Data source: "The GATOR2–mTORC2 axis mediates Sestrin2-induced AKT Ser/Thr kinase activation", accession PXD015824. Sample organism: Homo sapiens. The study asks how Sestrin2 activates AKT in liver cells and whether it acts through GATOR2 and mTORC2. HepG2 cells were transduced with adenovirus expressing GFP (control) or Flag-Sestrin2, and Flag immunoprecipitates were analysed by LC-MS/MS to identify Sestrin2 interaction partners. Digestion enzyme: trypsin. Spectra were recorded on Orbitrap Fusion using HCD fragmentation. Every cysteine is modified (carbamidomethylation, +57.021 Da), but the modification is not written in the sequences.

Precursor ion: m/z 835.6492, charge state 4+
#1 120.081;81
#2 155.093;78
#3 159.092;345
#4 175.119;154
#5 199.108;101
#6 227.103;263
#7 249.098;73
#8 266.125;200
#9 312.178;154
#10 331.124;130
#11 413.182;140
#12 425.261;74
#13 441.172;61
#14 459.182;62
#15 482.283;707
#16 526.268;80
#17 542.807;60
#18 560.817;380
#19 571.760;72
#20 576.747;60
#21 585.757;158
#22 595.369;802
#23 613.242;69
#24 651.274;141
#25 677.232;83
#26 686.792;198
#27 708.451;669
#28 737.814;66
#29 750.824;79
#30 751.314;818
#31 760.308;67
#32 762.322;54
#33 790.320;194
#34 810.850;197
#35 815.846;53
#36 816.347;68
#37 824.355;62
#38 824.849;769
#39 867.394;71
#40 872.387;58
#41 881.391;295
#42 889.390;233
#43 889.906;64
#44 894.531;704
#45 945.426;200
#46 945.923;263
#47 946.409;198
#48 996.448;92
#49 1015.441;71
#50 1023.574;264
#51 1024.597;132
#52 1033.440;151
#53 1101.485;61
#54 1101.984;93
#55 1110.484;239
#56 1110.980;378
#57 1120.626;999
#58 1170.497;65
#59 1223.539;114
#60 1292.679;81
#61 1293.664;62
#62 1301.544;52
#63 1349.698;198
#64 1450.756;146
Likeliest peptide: none found
Observed mass: 3338.568 Da